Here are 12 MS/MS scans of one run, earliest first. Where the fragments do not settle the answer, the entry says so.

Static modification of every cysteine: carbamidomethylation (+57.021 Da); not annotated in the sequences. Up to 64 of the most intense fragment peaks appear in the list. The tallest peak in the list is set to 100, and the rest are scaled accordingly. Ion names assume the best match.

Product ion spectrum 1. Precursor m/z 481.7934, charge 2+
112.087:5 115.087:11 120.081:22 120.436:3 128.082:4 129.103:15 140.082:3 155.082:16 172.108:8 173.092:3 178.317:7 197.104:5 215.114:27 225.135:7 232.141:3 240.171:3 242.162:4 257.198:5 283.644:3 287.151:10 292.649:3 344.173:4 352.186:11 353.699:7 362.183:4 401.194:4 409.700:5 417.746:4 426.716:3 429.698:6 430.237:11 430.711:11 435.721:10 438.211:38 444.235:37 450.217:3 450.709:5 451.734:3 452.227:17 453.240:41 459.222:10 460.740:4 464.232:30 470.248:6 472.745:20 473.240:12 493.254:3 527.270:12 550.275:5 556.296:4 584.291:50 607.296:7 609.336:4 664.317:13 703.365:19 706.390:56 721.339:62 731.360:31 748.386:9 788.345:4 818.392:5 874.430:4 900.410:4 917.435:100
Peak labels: 112.087 Imm-R-NH3, 240.171 b2-NH3, 257.198 b2, 353.699 y6++, 417.746 y7++, 609.336 y5, 706.390 y6
Peptide matches:
1) KKPGIYTR - 40%

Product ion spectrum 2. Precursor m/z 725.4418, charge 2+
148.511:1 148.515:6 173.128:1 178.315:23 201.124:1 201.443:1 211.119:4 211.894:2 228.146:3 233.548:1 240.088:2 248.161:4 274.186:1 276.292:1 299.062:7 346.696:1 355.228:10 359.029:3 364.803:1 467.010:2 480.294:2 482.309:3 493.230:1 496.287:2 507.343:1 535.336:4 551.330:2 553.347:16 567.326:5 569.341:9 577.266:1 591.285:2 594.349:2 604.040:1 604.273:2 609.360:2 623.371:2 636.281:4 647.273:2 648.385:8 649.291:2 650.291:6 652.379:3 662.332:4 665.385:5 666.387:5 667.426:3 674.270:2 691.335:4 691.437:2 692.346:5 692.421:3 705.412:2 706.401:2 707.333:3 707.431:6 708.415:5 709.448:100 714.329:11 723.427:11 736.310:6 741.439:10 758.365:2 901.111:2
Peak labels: no ion series assigned
Peptide matches: no confident match

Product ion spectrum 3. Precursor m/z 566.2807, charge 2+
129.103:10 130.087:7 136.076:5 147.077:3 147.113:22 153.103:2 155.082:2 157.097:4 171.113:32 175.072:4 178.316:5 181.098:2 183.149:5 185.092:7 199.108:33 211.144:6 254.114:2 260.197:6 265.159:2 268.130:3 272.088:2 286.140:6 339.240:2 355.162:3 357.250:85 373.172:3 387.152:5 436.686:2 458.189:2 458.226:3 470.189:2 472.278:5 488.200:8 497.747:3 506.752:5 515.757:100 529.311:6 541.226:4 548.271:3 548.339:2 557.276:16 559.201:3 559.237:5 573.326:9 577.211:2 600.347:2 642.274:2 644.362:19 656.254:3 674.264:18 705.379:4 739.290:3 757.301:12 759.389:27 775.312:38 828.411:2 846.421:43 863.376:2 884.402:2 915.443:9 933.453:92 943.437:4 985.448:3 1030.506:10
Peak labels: 129.103 y1-H2O, 130.087 y1-NH3, 147.077 internal SS-CO, 147.113 y1, 155.082 internal GP, 157.097 internal PS-CO, 171.113 a2, 175.072 internal SS, 181.098 b2-H2O, 183.149 internal PL-CO, 185.092 internal PS, 199.108 b2, 211.144 internal PL, 260.197 y2, 268.130 b3-H2O, 286.140 b3, 339.240 y3-H2O, 355.162 b4-H2O, 357.250 y3, 373.172 b4, 458.226 y9-H2O++, 506.752 y10-H2O++, 515.757 y10++, 557.276 precursor-H2O++, 757.301 b8-H2O, 759.389 y7, 775.312 b8, 828.411 y8-H2O, 846.421 y8, 915.443 y9-H2O, 933.453 y9, 985.448 b10, 1030.506 y10
Peptide matches:
1) TPSSEESGPLK - 60%
2) TPSSEESGLPK - 10%
The order of two neighbouring residues is in doubt.

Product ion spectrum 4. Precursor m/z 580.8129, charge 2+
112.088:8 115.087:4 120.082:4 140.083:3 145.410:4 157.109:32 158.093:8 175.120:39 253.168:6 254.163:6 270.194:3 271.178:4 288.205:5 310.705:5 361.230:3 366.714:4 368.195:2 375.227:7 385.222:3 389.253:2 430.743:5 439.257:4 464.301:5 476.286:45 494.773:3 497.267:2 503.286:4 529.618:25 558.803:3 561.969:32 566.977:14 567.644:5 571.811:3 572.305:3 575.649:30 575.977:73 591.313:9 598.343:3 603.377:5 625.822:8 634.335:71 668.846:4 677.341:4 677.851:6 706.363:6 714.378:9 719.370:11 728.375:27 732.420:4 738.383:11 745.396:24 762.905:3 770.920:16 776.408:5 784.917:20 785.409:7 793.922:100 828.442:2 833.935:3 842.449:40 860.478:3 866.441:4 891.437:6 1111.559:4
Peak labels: no ion series assigned
Peptide matches: none found

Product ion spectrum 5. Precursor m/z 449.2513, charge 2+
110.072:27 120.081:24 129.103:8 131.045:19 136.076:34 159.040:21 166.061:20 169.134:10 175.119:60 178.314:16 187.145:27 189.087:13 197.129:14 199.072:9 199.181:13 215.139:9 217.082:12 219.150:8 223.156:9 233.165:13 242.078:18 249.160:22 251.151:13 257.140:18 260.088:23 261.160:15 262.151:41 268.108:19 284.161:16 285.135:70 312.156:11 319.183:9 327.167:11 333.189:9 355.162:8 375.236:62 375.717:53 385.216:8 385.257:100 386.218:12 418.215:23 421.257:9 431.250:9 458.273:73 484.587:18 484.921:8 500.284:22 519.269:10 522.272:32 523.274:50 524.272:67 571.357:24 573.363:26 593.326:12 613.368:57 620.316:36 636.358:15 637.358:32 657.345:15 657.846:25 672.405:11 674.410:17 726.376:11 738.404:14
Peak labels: 110.072 Imm-H, 120.081 Imm-F, 175.119 y1, 257.140 a2, 285.135 b2, 375.717 y6++, 385.257 y3, 500.284 y4, 613.368 y5
Peptide matches:
1) FHIDPLR - 80%

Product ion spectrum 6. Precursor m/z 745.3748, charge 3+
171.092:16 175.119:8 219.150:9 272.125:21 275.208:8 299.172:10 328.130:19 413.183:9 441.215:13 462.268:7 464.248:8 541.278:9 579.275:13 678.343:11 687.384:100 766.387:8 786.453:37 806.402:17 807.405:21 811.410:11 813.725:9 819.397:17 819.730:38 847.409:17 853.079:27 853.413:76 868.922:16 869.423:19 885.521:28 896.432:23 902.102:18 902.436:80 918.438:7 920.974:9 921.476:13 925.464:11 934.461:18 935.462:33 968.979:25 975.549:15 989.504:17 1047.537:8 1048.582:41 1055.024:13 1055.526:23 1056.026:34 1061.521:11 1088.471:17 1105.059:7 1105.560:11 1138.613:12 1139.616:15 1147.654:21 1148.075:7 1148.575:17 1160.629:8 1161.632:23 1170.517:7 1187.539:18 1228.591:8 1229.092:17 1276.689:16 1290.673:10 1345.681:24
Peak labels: no ion series assigned
Peptide matches: not identified

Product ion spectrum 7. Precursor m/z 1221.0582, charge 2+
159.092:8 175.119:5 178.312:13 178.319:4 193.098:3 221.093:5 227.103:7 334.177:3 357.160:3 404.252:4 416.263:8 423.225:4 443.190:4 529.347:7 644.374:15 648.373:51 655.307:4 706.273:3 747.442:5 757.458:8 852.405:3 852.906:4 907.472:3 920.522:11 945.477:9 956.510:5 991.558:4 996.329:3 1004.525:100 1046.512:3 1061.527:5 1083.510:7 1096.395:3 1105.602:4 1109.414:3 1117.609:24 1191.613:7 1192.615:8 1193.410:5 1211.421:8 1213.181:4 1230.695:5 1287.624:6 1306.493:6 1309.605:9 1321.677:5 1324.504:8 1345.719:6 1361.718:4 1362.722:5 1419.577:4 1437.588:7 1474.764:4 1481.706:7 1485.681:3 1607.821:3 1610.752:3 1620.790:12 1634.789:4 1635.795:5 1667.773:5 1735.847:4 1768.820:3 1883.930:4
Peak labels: 334.177 internal FSV, 357.160 internal PCV, 404.252 y4, 648.373 y6, 706.273 b6, 747.442 y7, 907.472 y8, 1004.525 y9, 1096.395 b9, 1117.609 y10, 1193.410 b10-H2O, 1211.421 b10, 1230.695 y11, 1306.493 b11-H2O, 1324.504 b11, 1345.719 y12, 1419.577 b12-H2O, 1437.588 b12, 1474.764 y13, 1634.789 y14, 1635.795 y14 isotope, 1735.847 y15
Peptide matches:
1) LSQDM(+15.99)DTCEDILPCVPFSVAK - 99%
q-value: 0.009
Protein's organism: Homo sapiens

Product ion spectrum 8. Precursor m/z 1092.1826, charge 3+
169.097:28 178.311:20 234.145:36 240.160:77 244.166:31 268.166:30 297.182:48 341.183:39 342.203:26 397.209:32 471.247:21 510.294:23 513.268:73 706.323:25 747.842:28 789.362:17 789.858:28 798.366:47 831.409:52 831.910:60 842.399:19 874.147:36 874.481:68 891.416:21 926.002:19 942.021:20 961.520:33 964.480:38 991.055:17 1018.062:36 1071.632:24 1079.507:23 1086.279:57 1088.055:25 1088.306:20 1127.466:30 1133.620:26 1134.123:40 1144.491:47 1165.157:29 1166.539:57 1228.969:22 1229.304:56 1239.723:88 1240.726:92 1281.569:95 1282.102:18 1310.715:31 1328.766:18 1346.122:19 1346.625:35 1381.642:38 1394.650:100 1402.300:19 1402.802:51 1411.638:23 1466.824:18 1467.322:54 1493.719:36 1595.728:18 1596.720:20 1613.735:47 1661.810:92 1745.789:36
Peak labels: no ion series assigned
Peptide matches: unassigned

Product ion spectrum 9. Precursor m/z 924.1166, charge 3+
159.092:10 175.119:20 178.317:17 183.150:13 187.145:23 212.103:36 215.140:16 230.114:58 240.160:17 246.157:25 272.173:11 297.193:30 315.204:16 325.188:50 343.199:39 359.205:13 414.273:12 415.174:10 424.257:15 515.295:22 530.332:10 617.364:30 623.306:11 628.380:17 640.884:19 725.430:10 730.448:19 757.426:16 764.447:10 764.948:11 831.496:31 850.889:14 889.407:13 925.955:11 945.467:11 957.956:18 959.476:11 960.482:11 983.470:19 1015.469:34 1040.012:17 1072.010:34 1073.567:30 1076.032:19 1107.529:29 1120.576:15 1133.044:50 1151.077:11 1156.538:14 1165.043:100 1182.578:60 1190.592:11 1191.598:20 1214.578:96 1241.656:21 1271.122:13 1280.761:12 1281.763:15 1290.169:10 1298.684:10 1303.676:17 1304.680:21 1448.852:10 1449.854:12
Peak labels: 187.145 internal TI-CO, 212.103 b3-H2O, 215.140 internal TI, 230.114 b3, 315.204 a4, 325.188 b4-H2O, 343.199 b4, 424.257 b5-H2O, 623.306 y5, 850.889 y13++, 889.407 y7, 925.955 y15-CH4SO++, 957.956 y15++, 983.470 y16-CH4SO++, 1015.469 y16++, 1040.012 y17-CH4SO++, 1072.010 y17++, 1107.529 y18++, 1133.044 y19-CH4SO++, 1156.538 y19-NH3++, 1165.043 y19++, 1182.578 y20-CH4SO++, 1214.578 y20++, 1271.122 y21++
Peptide matches:
1) GATIVDALDTLFIM(+15.99)EM(+15.99)KHEFEEAK - 90%
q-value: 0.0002
Protein's organism: Homo sapiens

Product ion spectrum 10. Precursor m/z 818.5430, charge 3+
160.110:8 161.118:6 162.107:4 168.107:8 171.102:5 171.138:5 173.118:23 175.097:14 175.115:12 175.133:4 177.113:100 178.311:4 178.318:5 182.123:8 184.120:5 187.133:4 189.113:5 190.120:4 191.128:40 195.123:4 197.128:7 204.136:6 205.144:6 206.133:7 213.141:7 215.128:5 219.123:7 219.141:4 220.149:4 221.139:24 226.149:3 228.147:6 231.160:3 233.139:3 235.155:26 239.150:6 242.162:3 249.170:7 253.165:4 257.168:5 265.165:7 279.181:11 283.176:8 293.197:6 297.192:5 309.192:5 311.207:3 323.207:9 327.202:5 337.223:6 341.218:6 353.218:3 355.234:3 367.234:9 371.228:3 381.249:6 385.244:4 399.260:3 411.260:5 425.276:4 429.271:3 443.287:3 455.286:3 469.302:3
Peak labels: no ion series assigned
Peptide matches: unknown

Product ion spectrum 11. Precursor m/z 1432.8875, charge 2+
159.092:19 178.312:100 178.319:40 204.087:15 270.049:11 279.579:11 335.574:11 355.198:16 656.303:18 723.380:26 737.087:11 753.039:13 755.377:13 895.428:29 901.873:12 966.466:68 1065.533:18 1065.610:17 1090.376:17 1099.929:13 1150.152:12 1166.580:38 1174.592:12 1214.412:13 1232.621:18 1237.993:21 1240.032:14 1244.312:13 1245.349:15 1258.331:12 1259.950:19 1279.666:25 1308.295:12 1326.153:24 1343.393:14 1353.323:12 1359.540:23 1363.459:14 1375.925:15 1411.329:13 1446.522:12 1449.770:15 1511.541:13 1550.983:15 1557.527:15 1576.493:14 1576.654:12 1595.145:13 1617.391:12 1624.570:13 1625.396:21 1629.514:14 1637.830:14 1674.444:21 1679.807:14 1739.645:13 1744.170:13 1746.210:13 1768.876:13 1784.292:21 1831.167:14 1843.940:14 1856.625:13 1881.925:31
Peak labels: no ion series assigned
Peptide matches: unknown

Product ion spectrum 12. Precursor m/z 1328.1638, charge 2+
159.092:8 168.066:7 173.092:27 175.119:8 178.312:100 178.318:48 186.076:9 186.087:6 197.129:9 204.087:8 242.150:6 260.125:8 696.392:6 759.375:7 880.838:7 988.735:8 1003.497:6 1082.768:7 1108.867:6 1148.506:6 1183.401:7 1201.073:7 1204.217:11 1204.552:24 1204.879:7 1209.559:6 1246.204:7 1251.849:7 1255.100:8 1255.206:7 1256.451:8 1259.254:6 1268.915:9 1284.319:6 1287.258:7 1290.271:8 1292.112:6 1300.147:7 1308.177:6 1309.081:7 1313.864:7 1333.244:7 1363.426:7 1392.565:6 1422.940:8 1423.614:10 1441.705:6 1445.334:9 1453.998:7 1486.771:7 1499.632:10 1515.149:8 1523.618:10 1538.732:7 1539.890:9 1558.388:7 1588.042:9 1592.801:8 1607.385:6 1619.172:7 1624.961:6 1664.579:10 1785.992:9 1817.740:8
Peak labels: no ion series assigned
Peptide matches: no peptide assigned

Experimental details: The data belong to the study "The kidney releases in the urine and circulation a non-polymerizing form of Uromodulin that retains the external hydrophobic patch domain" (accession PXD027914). Biological source: Homo sapiens. Digested with trypsin. Fragmentation method: HCD.